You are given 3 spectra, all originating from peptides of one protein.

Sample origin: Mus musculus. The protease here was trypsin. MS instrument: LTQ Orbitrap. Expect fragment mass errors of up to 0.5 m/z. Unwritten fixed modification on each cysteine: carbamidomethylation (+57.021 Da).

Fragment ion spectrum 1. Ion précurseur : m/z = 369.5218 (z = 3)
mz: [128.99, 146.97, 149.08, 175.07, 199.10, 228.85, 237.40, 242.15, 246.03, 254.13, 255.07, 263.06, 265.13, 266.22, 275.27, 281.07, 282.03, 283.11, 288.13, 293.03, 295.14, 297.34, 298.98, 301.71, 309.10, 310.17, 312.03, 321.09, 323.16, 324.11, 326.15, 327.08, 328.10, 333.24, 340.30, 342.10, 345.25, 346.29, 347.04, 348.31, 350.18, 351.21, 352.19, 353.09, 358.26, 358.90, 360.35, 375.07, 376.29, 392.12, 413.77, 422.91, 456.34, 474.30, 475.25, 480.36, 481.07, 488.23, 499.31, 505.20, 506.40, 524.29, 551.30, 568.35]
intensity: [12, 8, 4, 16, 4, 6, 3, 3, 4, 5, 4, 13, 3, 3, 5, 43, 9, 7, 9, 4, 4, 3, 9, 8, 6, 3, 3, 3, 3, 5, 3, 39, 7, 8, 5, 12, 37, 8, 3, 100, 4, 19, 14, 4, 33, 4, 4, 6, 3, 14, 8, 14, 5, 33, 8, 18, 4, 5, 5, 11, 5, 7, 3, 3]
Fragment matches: y1 +R (175.07), y2 +L (288.13), y3 +G (345.25), y4 +E (474.30), y5++ +K (301.71), y6++ +L (358.26), y7++ +E (422.91), y8++ +D (480.36), b2 +M[Oxidation]D (263.06), b3 +E (392.12), b4 +L (505.20), y4 isotope (475.25)
Peptide call: M[Oxidation]DELKEGLR [99%]

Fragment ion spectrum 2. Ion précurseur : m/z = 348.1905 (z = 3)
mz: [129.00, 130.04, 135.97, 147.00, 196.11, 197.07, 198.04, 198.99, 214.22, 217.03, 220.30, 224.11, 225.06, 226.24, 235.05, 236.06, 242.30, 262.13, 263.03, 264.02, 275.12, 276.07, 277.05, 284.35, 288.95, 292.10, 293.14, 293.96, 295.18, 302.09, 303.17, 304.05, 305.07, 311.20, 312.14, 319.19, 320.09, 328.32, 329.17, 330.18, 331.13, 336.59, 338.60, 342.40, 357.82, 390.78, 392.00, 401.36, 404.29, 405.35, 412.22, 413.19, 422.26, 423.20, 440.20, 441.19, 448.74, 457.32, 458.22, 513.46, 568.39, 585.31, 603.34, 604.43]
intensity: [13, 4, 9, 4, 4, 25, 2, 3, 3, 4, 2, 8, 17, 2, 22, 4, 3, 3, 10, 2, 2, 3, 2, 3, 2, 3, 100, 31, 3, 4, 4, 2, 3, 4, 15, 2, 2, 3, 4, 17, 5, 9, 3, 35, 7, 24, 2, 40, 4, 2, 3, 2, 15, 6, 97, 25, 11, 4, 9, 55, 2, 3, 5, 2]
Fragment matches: y1 +K (147.00), y3 +KF (422.26), y4 +Y (585.31), y4++ (293.14), y6++ +SE (401.36), b3 +QIS (329.17), b4 +E (458.22), y1-H2O (129.00), b2-H2O (224.11), b2-NH3 (225.06), b3-NH3 (312.14), a2 (214.22), b7++ or y7-H2O++ (448.74), precursor-H2O+++ (342.40), imm Y (135.97), y3 isotope (423.20)
Peptide call: QISEYKFK [99%]

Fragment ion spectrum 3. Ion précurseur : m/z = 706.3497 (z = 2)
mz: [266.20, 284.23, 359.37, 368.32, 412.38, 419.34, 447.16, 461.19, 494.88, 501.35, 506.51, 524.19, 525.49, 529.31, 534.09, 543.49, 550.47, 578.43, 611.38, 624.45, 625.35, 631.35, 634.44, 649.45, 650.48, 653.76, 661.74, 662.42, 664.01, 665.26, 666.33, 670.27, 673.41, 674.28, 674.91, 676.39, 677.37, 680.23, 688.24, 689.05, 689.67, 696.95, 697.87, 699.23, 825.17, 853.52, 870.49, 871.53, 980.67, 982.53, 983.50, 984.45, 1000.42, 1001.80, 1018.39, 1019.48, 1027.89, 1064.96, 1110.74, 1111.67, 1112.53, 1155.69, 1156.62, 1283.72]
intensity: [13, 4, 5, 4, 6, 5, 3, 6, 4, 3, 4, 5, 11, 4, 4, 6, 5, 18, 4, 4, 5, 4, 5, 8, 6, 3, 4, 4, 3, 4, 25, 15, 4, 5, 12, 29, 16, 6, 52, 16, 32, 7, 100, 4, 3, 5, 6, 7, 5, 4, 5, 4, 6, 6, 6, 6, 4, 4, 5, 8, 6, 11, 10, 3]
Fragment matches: y2 +HK (284.23), y3 +Q (412.38), y4 +L (525.49), y5 +V (624.45), y7 +CS (871.53), y9 +HM[Oxidation] (1155.69), y9++ (578.43), y10 +K (1283.72), y2-H2O (266.20), y7-H2O (853.52), b4-NH3 (524.19), b7-NH3 (870.49), b8-H2O (982.53), b8-NH3 (983.50), b9-H2O (1110.74), b9-NH3 (1111.67), a5 (673.41), b9-NH3 isotope (1112.53), y9 isotope (1156.62)
Peptide call: QKHM[Oxidation]CSVLQHK [99%]

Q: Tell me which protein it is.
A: Leucine-rich repeat flightless-interacting protein 2 (Lrrfip2, Q91WK0).

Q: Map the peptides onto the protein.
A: QKHMCSVLQHK (190-200), MDELKEGLR (201-209), QISEYKFK (323-330).

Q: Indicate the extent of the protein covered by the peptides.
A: 28 of 415 residues covered (7%).